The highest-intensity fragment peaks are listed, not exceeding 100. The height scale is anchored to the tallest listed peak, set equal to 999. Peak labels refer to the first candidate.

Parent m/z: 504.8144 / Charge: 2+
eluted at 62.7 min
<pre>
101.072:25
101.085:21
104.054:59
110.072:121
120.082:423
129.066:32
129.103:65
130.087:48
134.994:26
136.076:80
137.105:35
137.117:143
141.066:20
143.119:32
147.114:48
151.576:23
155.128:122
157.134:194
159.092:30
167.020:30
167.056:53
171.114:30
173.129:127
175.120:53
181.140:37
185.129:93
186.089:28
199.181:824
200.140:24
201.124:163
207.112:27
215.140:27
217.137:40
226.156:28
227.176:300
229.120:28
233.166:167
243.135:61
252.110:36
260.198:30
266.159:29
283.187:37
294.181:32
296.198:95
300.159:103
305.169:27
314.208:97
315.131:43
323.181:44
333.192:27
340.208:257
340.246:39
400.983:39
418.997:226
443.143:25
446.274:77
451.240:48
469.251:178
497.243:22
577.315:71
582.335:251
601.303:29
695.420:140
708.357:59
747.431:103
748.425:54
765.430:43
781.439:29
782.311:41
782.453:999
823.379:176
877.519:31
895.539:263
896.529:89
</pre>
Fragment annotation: y1 at 155.128, y2 at 283.187, y3 at 340.208, y4 at 469.251, y5 at 582.335, y6 at 695.420, y7 at 782.453, y8 at 895.539, b2 at 227.176, b3 at 314.208, y1-H2O at 137.117, y2-NH3 at 266.159, y3-NH3 at 323.181, y4-H2O at 451.240, y7-NH3 at 765.430, y8-H2O at 877.519, b3-H2O at 296.198, a2 at 199.181, internal-LS-CO at 173.129, internal-GQ at 186.089, internal-LS at 201.124, internal-LE-CO at 215.140, internal-LE at 243.135, internal-LEG at 300.159, internal-EGQ at 315.131, Imm-Q at 101.072
ID: ILSLLEGQK[Label:13C(6)15N(2)]
Estimated confidence: 99%
Molecular formula: C39[13C]6H81N9[15N]2O14
Calculated monoisotopic mass: 1007.6106 Da
Mass error: +3.6 ppm
Matched intensity: 59%
Backbone bonds with an ion: 8 of 8
Species: Homo sapiens

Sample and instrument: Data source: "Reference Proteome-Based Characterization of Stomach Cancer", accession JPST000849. organism=Homo sapiens. Conditions of this sample: strain: SNU-16; material: cells; health: stomach cancer; fraction: fraction 6. The protein sample was treated with trypsin for digestion. The instrument was Q Exactive, and the fragmentation method was HCD.